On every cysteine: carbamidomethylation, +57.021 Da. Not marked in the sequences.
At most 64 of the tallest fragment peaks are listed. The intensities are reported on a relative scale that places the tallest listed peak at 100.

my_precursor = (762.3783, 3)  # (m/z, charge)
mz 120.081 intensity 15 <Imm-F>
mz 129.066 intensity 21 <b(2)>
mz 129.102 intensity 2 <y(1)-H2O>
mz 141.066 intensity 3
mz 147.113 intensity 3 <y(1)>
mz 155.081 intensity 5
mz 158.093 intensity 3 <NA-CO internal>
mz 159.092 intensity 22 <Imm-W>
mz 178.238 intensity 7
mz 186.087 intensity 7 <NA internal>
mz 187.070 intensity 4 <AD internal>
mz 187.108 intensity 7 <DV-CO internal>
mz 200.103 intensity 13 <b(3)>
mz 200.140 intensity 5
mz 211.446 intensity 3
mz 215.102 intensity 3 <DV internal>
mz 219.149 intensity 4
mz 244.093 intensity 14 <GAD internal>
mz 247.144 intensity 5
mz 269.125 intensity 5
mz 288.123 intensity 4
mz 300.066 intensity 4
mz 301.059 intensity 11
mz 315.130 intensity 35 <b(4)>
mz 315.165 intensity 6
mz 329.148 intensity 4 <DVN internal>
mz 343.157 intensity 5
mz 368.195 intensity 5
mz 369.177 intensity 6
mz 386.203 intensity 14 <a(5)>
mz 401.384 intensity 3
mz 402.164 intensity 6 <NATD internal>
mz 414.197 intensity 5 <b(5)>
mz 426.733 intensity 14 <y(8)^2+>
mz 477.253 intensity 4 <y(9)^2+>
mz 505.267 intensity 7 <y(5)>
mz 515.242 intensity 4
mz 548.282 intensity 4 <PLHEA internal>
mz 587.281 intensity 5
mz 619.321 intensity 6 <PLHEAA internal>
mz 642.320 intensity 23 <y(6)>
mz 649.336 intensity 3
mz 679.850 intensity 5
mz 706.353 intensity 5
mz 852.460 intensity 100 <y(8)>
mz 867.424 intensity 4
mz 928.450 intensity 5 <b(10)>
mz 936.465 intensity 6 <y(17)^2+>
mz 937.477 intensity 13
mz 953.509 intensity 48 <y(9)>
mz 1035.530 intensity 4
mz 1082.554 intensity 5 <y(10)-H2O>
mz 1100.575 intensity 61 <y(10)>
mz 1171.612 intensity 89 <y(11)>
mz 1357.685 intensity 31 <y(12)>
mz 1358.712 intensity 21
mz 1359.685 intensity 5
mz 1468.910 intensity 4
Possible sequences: {"AGADVNATDLWAFTPLHEAASK": "high, 99%"}
Mods: none | Molecular formula: C102H153N27O33 | Calculated mass: 2284.1124 Da | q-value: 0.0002 | Measured neutral mass: 2284.113 Da | Order not fixed by the main ion series: A1-G2, N6-L10, P15-L16, E18-S21

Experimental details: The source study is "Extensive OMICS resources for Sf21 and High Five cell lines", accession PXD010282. Species in the dataset: Spodoptera frugiperda and Trichoplusia ni. Conditions of this sample: strain: High Five; material: cells; extract: tryptic peptides, high pH reversed-phase prefractionated; method: MaxQuant Andromeda peak list, HCD FTMS. The proteins had been digested by trypsin. Peaks come from MaxQuant's processed lists, in which most multiply charged fragments are given as 1+.